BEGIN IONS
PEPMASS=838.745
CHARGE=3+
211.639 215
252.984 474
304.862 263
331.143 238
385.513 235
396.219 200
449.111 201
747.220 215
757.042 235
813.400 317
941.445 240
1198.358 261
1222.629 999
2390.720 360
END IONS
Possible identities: {"AMQAFGAAGLSADTPLAQFFSWAR": "possible"}
Neutral mass: 2513.213 Da
Annotation:
* 331.14 = b3
* 813.40 = y6
* 941.45 = y7
* 1222.63 = y10

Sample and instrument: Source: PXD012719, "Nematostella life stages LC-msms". Derived from Nematostella vectensis. The proteins underwent trypsin digestion. Mass spectrometer used: Q Exactive. Processing: isotope clusters collapsed and converted to charge 1; other peaks left as measured.